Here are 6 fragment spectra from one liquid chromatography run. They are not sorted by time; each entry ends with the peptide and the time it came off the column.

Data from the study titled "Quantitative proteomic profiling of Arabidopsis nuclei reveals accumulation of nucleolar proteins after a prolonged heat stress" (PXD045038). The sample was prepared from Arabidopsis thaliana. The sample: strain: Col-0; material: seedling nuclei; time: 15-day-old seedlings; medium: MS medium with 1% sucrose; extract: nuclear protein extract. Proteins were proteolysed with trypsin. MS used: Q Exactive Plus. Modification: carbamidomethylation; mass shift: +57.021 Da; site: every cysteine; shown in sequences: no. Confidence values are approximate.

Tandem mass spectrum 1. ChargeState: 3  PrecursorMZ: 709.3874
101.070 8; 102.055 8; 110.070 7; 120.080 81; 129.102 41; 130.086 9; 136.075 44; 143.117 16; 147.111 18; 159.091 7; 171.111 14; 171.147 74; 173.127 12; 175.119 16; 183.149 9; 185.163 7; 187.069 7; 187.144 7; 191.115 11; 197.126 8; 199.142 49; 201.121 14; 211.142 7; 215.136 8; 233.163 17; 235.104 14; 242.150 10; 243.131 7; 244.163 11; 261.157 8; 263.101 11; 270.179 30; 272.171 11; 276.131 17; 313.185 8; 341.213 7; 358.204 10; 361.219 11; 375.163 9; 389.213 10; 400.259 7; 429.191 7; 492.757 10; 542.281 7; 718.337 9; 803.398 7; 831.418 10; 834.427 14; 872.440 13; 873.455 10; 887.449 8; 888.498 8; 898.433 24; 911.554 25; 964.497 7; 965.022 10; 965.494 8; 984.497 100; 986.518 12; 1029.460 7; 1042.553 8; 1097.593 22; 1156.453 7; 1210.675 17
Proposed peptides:
- VVAAFGEEILLPSGEVDRPK (99%)
What each peak is:
ion	m/z
y1	147.111
y2	244.163
y3	400.259
y8	887.449
y9	984.497
y9 2+	492.757
y10	1097.593
y11	1210.675
y18 2+	964.497
b2	199.142
b3	270.179
b4	341.213
b8	803.398
y1-H2O	129.102
y1-NH3	130.086
a2	171.147
internal VA-CO	143.117
internal VA	171.111
internal LP-CO	183.149
internal GE	187.069
internal LP	211.142
internal EI-CO	215.136
internal VAA	242.150
internal EI	243.131
internal AFG	276.131
internal VAAF	389.213
internal GEEI	429.191
immonium E	102.055
immonium F	120.080
Retention time: 46.8 min

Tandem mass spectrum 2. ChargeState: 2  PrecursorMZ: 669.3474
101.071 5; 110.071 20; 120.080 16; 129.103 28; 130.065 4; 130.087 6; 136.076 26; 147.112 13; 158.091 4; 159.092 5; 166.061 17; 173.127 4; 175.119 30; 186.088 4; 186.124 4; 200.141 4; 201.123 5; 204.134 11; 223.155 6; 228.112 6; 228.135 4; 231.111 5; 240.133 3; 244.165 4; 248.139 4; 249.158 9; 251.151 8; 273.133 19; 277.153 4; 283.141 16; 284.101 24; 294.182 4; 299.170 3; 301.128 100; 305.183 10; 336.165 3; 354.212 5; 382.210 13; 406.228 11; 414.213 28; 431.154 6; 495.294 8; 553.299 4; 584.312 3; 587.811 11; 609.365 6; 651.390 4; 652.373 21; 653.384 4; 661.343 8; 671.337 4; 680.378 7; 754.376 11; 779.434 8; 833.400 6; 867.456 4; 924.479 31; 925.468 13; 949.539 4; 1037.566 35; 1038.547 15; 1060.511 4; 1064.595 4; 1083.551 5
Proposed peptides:
- YHLGLSNFTTGK (99%)
What each peak is:
ion	m/z
y1	147.112
y2	204.134
y3	305.183
y4	406.228
y5	553.299
y7	754.376
y8	867.456
y9	924.479
y10	1037.566
y11 2+	587.811
b2	301.128
b3	414.213
b5	584.312
y1-H2O	129.103
y1-NH3	130.087
y2-H2O	186.124
a2	273.133
internal LS-CO	173.127
internal LS	201.123
internal HL-CO	223.155
internal HL	251.151
immonium H	110.071
immonium F	120.080
immonium Y	136.076
Retention time: 30.0 min

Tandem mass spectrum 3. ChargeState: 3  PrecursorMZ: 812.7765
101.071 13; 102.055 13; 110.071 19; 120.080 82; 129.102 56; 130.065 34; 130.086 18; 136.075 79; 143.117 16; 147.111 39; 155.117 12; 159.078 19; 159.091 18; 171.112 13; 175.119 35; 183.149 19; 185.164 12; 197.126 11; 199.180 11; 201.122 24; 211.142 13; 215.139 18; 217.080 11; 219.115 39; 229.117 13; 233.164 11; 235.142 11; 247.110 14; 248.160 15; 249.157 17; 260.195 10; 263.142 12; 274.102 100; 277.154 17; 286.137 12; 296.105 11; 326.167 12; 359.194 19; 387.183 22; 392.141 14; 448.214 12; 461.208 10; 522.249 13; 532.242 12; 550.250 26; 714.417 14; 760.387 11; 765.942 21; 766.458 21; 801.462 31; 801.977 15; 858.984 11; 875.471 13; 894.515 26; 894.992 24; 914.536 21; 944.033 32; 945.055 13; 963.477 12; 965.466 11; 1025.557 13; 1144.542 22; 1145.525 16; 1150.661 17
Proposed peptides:
- TGDLYVADAPLGLHVISPAGGLATK (99%)
What each peak is:
ion	m/z
y1	147.111
y2	248.160
y8	714.417
y9	801.462
y10	914.536
y12	1150.661
y16 2+	765.942
y18 2+	858.984
y19 2+	894.515
y20 2+	944.033
y21 2+	1025.557
b2	159.078
b3	274.102
b4	387.183
b5	550.250
y1-H2O	129.102
y1-NH3	130.086
b5-H2O	532.242
a4	359.194
internal GDL	286.137
immonium H	110.071
immonium Y	136.075
Retention time: 52.7 min

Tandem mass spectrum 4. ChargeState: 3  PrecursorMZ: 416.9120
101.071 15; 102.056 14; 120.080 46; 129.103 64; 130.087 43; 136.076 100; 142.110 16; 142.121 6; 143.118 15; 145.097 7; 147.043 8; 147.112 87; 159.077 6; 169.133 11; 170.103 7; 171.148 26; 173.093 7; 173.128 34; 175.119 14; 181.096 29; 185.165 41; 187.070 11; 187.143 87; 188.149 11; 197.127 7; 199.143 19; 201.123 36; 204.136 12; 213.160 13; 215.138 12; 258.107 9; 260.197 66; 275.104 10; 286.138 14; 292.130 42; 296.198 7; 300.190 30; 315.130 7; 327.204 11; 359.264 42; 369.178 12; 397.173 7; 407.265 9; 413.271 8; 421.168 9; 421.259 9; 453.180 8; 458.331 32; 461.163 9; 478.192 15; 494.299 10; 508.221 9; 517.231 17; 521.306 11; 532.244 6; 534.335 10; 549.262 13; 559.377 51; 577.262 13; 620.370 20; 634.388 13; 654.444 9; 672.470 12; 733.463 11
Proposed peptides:
- YQEGVLTVVIK (99%)
What each peak is:
ion	m/z
y1	147.112
y2	260.197
y3	359.264
y4	458.331
y5	559.377
y6	672.470
b2	292.130
b3	421.168
b4	478.192
b5	577.262
y1-H2O	129.103
y1-NH3	130.087
y6-H2O	654.444
y10-H2O 2+	534.335
b2-NH3	275.104
b4-NH3	461.163
a5	549.262
internal EG-CO	159.077
internal VV-CO	171.148
internal TV-CO	173.128
internal VL-CO	185.165
internal EG	187.070
internal LT-CO	187.143
internal LT-H2O	197.127
internal VV	199.143
internal TV	201.123
internal VL	213.160
internal LT	215.138
internal QE	258.107
internal EGV	286.138
internal TVV	300.190
internal QEG	315.130
immonium Q	101.071
immonium E	102.056
immonium Y	136.076
Retention time: 40.1 min

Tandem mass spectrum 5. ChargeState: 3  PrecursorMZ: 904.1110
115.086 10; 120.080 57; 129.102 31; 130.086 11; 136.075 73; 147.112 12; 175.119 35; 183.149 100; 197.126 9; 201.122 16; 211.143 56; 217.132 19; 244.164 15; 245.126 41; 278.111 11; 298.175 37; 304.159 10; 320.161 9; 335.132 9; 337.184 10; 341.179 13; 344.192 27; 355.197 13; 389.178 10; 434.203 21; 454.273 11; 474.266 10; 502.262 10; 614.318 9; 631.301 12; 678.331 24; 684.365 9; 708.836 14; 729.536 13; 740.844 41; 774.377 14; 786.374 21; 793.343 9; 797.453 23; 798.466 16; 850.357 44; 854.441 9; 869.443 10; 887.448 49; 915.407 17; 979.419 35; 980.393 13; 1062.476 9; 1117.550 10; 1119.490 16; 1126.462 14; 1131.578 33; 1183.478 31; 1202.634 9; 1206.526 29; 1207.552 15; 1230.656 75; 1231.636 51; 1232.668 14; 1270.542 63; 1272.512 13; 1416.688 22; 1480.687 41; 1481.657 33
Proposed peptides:
- VGYNPDKIPFVPISGFEGDNM(ox)IER (99%)
What each peak is:
ion	m/z
y1	175.119
y2	304.159
y5	678.331
y6	793.343
y7	850.357
y8	979.419
y9	1126.462
y11	1270.542
y13	1480.687
y13 2+	740.844
b3	320.161
b4	434.203
b7	774.377
b8	887.448
b10	1131.578
b11	1230.656
y7-CH4SO	786.374
y13-CH4SO 2+	708.836
b8-H2O	869.443
a2	129.102
internal IP-CO	183.149
internal VP	197.126
internal IS	201.122
internal IP	211.143
internal PF-CO	217.132
internal PF	245.126
internal YN	278.111
internal PIS	298.175
internal PISG	355.197
internal PISGF	502.262
immonium F	120.080
immonium Y	136.075
Retention time: 52.3 min

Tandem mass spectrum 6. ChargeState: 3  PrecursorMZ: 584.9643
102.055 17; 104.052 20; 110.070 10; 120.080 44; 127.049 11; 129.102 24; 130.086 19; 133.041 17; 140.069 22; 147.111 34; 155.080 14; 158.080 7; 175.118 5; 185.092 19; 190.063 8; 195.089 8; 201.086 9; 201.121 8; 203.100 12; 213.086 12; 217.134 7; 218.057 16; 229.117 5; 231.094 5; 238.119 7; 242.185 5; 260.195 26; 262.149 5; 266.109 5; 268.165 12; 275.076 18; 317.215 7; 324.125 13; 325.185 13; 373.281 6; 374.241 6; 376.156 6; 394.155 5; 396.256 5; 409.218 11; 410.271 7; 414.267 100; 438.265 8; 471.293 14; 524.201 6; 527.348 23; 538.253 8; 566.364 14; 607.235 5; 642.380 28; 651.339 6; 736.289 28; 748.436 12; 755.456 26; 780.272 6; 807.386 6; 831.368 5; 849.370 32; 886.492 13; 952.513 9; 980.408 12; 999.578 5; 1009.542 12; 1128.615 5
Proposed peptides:
- ETAEGHEIMLDIPGLK (99%)
What each peak is:
ion	m/z
y1	147.111
y2	260.195
y3	317.215
y4	414.267
y5	527.348
y6	642.380
y7	755.456
y8	886.492
y9	999.578
y10	1128.615
b2	231.094
y1-H2O	129.102
y1-NH3	130.086
y2-H2O	242.185
y4-H2O	396.256
b2-H2O	213.086
b6-H2O	607.235
b7-H2O	736.289
b8-H2O	849.370
b9-H2O	980.408
a1	102.055
a2	203.100
internal PG	155.080
internal AE	201.086
internal LD-CO	201.121
internal LD	229.117
internal IPG	268.165
internal EGH	324.125
immonium M	104.052
immonium H	110.070
Retention time: 45.3 min